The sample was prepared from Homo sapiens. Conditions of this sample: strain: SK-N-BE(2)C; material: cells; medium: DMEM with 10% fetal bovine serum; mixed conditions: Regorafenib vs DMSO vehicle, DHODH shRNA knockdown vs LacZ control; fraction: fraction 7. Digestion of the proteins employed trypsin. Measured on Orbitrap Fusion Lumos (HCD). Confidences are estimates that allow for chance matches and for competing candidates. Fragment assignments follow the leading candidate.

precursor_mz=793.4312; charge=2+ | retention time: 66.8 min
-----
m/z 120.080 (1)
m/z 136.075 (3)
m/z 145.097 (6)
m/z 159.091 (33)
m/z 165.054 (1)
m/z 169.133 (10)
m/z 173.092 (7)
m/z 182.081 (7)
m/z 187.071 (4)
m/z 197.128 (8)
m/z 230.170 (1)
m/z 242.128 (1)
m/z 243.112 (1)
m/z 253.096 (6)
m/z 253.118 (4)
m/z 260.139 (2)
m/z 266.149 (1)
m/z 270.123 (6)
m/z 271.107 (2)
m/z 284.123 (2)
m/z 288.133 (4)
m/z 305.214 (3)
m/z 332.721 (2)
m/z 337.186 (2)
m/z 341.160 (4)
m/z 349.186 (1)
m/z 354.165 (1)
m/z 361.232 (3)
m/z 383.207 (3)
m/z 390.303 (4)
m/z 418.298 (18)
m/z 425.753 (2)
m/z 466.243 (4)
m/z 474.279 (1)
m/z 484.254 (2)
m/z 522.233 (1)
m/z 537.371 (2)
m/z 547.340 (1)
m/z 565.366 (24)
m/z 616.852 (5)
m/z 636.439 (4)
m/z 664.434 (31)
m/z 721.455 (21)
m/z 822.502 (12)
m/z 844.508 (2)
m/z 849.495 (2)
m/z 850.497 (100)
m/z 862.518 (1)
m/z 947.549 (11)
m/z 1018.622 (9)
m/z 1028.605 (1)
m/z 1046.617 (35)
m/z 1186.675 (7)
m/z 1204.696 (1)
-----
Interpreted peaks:
ion	m/z
y(1)	182.08
y(2)	253.12
y(3)	354.17
b(1)	418.30
b(2)	565.37
b(3)	664.43
b(4)	721.46
b(5)	850.50
b(6)	947.55
b(7)	1046.62
y(4)-18	522.23
b(7)-18	1028.61
a(1)	390.30
a(2)	537.37
a(3)	636.44
a(5)	822.50
a(7)	1018.62
TA-28 internal	145.10
PV-28 internal	169.13
TA internal	173.09
GE internal	187.07
PV internal	197.13
WT-28 internal	260.14
WT-18 internal	270.12
GEP internal	284.12
WT internal	288.13
PVW internal	383.21
PVWT internal	484.25
immonium F	120.08
immonium Y	136.08
immonium W	159.09
intact tag	305.21
Best candidate: [+304.2071]-LFVGEPVWTAY
Confidence in the match: high, 99%
Elemental formula: C72[13C]7H113N13[15N]2O19; Calculated mass: 1584.8513 Da; Precursor error: -2.2 ppm; Intensity explained: 87%; Bonds covered: 10 of 10; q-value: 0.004; Protein: Acireductone dioxygenase (ADI1, Q9BV57); Protein positions: 148-158; Measured neutral mass: 1584.848 Da; Stretches of unproven order: none